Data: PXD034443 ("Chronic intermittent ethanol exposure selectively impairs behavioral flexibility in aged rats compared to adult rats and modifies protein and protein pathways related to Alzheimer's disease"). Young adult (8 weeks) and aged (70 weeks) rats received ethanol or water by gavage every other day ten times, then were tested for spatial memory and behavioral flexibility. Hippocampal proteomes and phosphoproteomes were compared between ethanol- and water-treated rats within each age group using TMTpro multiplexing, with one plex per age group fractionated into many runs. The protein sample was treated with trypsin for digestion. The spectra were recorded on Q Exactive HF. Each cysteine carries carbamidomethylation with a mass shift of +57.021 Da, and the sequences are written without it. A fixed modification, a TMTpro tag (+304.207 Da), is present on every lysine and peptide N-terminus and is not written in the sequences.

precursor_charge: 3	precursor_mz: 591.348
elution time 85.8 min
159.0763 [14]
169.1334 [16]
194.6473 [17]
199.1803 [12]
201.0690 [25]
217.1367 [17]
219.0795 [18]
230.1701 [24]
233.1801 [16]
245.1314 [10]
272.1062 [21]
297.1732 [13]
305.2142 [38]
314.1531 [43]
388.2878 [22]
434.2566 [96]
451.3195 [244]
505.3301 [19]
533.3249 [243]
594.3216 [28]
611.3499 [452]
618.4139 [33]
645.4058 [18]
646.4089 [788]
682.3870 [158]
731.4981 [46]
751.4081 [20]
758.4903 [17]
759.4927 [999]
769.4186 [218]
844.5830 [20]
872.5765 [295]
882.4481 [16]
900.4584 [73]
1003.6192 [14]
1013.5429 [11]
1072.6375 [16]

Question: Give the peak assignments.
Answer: 759.4927 is b4, 646.4089 is b3, 611.3499 is y2, 872.5765 is b5, 451.3195 is y1, 533.3249 is b2, 769.4186 is y4, 682.3870 is y3, 434.2566 is b1, 900.4584 is y5, 731.4981 is a4, 305.2142 is intact tag, 618.4139 is a3, 594.3216 is y2-NH3, 201.0690 is int(MS-H2O), 844.5830 is a5, 751.4081 is y4-H2O, 505.3301 is a2, 219.0795 is int(MS), 217.1367 is int(LM-CO), 1072.6375 is b7-H2O, 882.4481 is y5-H2O, 1003.6192 is b6, 159.0763 is int(SA), 1013.5429 is y6, 245.1314 is int(LM)

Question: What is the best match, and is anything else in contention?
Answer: EVLLLMSACK [almost certain, 99%]

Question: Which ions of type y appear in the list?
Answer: y1, y2, y3, y4, y5 and y6.